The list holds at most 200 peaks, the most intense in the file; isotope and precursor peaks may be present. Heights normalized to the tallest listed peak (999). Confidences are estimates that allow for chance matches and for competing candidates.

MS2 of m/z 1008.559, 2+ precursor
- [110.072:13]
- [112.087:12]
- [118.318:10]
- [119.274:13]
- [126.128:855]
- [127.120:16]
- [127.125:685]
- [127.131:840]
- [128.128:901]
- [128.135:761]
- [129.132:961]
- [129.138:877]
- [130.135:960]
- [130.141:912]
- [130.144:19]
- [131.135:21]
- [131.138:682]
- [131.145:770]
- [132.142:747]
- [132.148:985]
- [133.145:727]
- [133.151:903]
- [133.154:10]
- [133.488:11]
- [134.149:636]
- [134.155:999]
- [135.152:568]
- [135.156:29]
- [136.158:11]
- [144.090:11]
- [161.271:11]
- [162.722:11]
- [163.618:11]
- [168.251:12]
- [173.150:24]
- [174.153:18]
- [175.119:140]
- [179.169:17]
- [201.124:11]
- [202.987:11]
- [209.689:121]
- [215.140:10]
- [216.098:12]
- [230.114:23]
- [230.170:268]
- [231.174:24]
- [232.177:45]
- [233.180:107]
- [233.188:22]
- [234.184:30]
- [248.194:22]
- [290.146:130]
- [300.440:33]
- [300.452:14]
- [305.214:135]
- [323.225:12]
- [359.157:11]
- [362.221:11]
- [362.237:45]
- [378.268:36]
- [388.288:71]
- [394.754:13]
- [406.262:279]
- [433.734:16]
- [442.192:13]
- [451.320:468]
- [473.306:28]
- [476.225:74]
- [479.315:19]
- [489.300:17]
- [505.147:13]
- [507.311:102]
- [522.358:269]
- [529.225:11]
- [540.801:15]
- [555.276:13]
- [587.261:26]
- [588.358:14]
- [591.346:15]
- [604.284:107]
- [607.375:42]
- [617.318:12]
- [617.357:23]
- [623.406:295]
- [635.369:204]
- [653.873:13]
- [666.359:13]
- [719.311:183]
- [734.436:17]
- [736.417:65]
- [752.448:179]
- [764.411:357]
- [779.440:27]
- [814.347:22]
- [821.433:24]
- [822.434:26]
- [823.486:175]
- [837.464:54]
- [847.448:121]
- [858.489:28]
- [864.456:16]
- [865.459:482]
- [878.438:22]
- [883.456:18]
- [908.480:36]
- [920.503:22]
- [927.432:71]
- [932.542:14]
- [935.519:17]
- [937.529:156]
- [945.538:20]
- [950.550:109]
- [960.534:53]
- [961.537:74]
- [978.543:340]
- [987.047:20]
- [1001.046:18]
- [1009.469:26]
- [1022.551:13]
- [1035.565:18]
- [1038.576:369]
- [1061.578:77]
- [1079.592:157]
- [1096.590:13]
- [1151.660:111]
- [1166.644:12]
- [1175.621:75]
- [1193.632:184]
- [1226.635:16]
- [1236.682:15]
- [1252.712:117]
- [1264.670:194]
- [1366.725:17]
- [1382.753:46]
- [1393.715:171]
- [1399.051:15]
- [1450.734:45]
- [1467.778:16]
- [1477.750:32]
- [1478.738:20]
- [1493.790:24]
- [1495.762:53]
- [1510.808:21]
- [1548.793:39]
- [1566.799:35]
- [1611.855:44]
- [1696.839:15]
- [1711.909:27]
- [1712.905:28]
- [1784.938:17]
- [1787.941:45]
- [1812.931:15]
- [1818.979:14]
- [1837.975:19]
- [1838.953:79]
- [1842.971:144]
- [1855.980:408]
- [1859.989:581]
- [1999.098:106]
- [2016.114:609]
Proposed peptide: (+304.21)-TTQETITNAETAK(+304.21)
Confidence: confident
Chemical formula: C73[13C]14H148N18[15N]4O31
Calculated mass: 2015.1032 Da
Organism: Homo sapiens
Measured neutral mass: 2015.103 Da
Termini: one end was not made by the enzyme
Peak identities: 451.32 -> y1 +K(+304.21), 522.36 -> y2 +A, 623.41 -> y3 +T, 752.45 -> y4 +E, 823.49 -> y5 +A, 937.53 -> y6 +N, 1038.58 -> y7 +T, 1151.66 -> y8 +I, 1252.71 -> y9 +T, 406.26 -> b1 +(+304.21)-T, 507.31 -> b2 +T, 635.37 -> b3 +Q, 764.41 -> b4 +E, 865.46 -> b5 +T, 978.54 -> b6 +I, 1079.59 -> b7 +T, 1193.63 -> b8 +N, 1264.67 -> b9 +A, 1393.72 -> b10 +E, 734.44 -> y4-H2O, 920.50 -> y6-NH3, 489.30 -> b2-H2O, 617.36 -> b3-H2O, 847.45 -> b5-H2O, 960.53 -> b6-H2O, 1061.58 -> b7-H2O, 1175.62 -> b8-H2O, 378.27 -> a1, 479.32 -> a2, 607.38 -> a3, 736.42 -> a4, 837.46 -> a5, 950.55 -> a6, 1236.68 -> a9, 2016.11 -> prec, 215.14 -> int TI, 216.10 -> int TN, 230.11 -> int TQ, 359.16 -> int TQE, 305.21 -> intact tag, 126.13 -> reporter ion, 127.12 -> reporter ion, 127.13 -> reporter ion, 127.13 -> reporter ion, 128.13 -> reporter ion, 128.14 -> reporter ion, 129.13 -> reporter ion, 129.14 -> reporter ion, 130.14 -> reporter ion, 130.14 -> reporter ion, 130.14 -> reporter ion, 131.14 -> reporter ion, 131.14 -> reporter ion, 131.15 -> reporter ion, 132.14 -> reporter ion, 132.15 -> reporter ion, 133.15 -> reporter ion, 133.15 -> reporter ion, 133.15 -> reporter ion, 134.15 -> reporter ion, 134.16 -> reporter ion, 135.15 -> reporter ion, 135.16 -> reporter ion

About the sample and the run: This one is from Homo sapiens. The proteins had been digested by trypsin. Instrument used: Q Exactive HF-X. Where isotope peaks gave a fragment's charge, it was converted to its singly charged m/z.